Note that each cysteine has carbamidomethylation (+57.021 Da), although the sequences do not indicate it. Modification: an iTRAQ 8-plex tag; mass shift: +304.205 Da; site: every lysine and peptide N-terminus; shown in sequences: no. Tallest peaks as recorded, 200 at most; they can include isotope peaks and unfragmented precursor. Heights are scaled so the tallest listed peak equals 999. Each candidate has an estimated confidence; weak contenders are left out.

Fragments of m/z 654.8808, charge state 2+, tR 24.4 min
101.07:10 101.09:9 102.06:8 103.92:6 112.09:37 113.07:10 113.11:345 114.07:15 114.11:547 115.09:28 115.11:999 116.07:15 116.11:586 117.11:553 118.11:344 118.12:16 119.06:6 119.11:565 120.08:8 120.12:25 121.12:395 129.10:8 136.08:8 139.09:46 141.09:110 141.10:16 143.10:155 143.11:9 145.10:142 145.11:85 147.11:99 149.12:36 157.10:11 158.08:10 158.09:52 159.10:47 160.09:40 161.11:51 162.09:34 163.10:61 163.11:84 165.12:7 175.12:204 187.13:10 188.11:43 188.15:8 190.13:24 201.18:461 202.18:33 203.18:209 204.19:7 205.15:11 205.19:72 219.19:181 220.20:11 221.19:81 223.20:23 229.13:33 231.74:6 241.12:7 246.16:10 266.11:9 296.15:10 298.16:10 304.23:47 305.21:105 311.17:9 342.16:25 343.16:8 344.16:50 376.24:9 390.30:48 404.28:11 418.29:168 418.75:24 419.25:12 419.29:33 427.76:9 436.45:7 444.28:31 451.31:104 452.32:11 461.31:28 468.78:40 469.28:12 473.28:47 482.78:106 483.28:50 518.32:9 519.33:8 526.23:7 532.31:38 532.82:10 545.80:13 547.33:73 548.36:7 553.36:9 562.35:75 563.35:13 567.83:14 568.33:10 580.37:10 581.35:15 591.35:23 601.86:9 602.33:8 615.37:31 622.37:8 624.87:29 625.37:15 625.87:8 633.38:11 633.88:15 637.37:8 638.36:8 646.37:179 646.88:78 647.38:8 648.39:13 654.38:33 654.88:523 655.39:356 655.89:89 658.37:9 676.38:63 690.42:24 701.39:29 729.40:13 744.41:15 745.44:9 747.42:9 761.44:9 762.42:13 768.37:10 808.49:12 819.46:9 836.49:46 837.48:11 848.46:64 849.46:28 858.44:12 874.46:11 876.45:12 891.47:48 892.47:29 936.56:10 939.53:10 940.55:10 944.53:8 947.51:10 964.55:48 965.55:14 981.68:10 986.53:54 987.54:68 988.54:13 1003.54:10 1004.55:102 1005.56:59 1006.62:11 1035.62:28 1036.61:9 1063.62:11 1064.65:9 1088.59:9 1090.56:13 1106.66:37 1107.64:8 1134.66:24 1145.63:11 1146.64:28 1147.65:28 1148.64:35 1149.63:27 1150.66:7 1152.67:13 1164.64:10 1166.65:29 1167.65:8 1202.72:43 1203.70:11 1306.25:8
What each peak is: 175.12 = y1+ +R | 246.16 = y2+ +A | 473.28 = y4+ +QV | 602.33 = y5+ +E | 701.39 = y6+ +V | 848.46 = y7+ +F | 461.31 = b1+ +R | 836.49 = b4+ +FVE | 418.75 = b4++ | 964.55 = b5+ +Q | 482.78 = b5++ | 1063.62 = b6+ +V | 532.31 = b6++ | 1134.66 = b7+ +A | 567.83 = b7++ | 158.09 = y1-NH3+ | 229.13 = y2-NH3+ | 591.35 = b2-NH3+ | 690.42 = b3-NH3+ | 819.46 = b4-NH3+ | 936.56 = a5+ | 1035.62 = a6+ | 1106.66 = a7+ | 646.37 = p-NH3++ | 654.88 = p++ | 101.07 = immonium Q | 102.06 = immonium E | 112.09 = immonium R-NH3 | 113.11 = tag reporter | 114.11 = tag reporter | 115.11 = tag reporter | 116.11 = tag reporter | 117.11 = tag reporter | 118.11 = tag reporter | 118.12 = tag reporter | 119.11 = tag reporter | 120.12 = tag reporter | 121.12 = tag reporter | 419.25 = b4++ isotope | 483.28 = b5++ isotope | 532.82 = b6++ isotope | 568.33 = b7++ isotope | 646.88 = p-NH3++ isotope | 647.38 = p-NH3++ 2nd isotope | 655.39 = p++ isotope | 655.89 = p++ 2nd isotope | 849.46 = y7+ isotope | 965.55 = b5+ isotope
Peptide candidates:
#1 RFVEQVAR, 0.90
Modified residues: only the fixed ones; Formula: C51[13C]7H97N18[15N]O15; Calculated monoisotopic mass: 1307.7617 Da; Taxon: Homo sapiens; Precursor neutral mass: 1307.747 Da

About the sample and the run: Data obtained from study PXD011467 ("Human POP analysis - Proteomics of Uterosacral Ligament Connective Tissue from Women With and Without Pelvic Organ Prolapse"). The analysed material came from Homo sapiens. Tissue ground in liquid nitrogen, extracted in SDS/DTT/Tris buffer at 95 °C with sonication, tryptic digestion, iTRAQ labelling, LC-MS/MS on a Q Exactive. The sample: material: uterosacral ligament connective tissue. The enzyme used for digestion was trypsin. The peptides were measured on Q Exactive.